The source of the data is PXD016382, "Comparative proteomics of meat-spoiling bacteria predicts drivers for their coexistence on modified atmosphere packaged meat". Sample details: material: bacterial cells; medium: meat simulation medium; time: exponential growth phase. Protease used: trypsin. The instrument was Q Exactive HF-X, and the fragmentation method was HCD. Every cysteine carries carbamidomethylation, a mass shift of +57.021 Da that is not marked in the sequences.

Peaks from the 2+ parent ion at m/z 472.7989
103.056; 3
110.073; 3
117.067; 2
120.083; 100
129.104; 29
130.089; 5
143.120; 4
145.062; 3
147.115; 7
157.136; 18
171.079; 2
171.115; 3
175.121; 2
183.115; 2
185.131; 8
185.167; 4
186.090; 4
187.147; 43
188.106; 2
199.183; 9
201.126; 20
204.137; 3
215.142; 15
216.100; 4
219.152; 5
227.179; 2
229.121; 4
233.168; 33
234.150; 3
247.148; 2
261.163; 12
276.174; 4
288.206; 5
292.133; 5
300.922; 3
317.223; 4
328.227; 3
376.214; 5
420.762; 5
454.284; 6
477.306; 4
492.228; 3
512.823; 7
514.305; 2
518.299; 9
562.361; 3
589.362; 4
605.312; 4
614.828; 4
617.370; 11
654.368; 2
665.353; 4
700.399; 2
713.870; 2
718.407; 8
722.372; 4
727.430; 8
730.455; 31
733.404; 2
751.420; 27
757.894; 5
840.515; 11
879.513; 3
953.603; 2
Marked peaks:
175.121	y1 +R
288.206	y2 +I
518.299	y4 +TE
617.370	y5 +V
730.455	y6 +L
215.142	b2 +TI
328.227	b3 +L
187.147	a2
First choice: TILVTEIR [95%]
Mods: none | Elemental formula: C42H77N11O13 | Calculated mass: 943.5702 Da | Mass error: +13.8 ppm | Explained intensity: 21% | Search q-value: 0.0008 | Protein match: Foldase protein PrsA (prsA, A0AAW9K2S6) | Organism: Carnobacterium maltaromaticum | Stretches of unproven order: T1-I2, T5-E6
Probable second peptide in the scan: FLLANTSDFKPAEHGIK (4+), giving y1 147.115, b2 261.163, y3 317.223, y4 454.284, y6 654.368, y7 751.420, y8 879.513